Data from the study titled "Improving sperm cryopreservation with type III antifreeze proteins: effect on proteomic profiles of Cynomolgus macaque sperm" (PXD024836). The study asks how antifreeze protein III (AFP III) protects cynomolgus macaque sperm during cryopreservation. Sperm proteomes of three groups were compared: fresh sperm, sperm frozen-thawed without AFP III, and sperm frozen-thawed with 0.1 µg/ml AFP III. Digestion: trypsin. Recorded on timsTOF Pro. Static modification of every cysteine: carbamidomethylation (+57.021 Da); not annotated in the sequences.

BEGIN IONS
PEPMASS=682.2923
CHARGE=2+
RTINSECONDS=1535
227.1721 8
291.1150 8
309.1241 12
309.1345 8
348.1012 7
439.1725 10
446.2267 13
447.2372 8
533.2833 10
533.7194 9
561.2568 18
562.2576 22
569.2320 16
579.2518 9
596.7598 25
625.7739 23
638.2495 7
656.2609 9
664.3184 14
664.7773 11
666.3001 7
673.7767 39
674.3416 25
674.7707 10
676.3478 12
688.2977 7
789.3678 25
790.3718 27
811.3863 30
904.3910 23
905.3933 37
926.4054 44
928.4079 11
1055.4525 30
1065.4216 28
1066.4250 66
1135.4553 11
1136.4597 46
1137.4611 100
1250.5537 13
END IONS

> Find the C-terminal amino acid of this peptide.
Arginine (R).

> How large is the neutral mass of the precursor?
The m/z less the proton mass (1.00728), all multiplied by 2, is 1362.570 Da.

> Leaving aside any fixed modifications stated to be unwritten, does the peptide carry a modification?
None to report.

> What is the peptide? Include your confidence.
GNHEDFMMNLR
Probability: 99%

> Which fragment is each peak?
291.12: b3-H2O
309.12: b3
533.28: y4
596.76: y9^2
664.32: y5
673.78: prec-NH3^2
811.39: y6
926.41: y7
1055.45: y8
Another precursor seems to contribute: ILACDDLDEAAR, charge 2, m/z 681.31; its peaks: b2 227.17, y5 561.26, y6 674.34, y7 789.37, y8 904.39, y10 1135.46